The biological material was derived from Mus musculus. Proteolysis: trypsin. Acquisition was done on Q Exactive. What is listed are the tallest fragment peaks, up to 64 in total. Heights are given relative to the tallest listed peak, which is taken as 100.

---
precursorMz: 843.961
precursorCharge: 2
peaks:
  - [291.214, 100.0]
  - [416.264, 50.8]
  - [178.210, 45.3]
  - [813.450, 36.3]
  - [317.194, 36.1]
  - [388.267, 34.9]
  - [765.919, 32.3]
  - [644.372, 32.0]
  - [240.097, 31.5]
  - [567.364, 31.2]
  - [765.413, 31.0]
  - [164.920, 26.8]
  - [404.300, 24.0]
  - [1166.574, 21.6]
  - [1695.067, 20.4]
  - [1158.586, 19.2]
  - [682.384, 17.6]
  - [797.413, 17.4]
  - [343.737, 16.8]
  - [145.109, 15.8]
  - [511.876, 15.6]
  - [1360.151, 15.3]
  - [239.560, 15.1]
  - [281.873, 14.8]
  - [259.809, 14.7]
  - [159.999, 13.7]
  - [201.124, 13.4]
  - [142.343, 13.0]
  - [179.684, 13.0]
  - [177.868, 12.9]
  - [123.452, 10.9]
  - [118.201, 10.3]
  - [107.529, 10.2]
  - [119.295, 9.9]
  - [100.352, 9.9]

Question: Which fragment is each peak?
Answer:
| m/z | ion |
|---|---|
| 291.214 | y1 |
| 404.300 | y2 |
| 567.364 | y3 |
| 682.384 | y4 |
| 797.413 | y5 |
| 1158.586 | y8 |
| 317.194 | b2 |
| 416.264 | b3 |
| 644.372 | b5 |
| 388.267 | a3 |
| 145.109 | tag ion |

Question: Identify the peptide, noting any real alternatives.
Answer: (itraq4)-TAVLDFVDDYLK(itraq4), probability 0.99

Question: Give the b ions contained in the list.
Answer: b2, b3 and b5.

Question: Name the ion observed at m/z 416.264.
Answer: The annotation at m/z 416.264 is b3, which stands for the first 3 residues (TAV), charge 1+.

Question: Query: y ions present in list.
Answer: y1, y2, y3, y4, y5 and y8.

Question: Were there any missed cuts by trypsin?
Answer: No, none.